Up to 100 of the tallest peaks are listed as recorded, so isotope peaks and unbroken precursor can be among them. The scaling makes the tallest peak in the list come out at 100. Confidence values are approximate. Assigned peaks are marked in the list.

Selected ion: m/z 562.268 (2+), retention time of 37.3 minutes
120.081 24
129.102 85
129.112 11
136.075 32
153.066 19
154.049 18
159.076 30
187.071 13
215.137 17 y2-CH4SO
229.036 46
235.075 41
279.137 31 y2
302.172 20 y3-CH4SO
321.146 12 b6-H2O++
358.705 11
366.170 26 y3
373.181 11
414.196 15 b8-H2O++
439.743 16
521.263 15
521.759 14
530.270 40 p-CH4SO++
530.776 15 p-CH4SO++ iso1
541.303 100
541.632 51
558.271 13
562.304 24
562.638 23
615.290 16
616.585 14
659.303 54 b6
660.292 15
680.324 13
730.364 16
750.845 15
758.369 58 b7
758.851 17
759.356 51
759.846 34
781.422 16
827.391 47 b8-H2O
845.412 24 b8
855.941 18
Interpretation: KDEQSAVSM[+15.9949]L
Assignment confidence: highly likely, 90%
Elemental formula: C45H78N12O19S
Calculated mass: 1122.5227 Da
Intensity explained: 30%
Bond coverage: 3 of 9
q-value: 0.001
From protein: Spectrin beta chain, non-erythrocytic 1 (SPTBN1, Q01082)
Protein positions: 1622-1631
Order not fixed by the main ion series: K1-A6, M9-L10

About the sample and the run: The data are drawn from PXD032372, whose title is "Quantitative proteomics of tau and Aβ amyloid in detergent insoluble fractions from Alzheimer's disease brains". The origin of the sample is Homo sapiens. The sample: material: frontal cortex; clinical group: Alzheimer's disease. The peptides come from proteins digested with Lys-N. Fragmentation by HCD; spectra measured on Orbitrap Eclipse.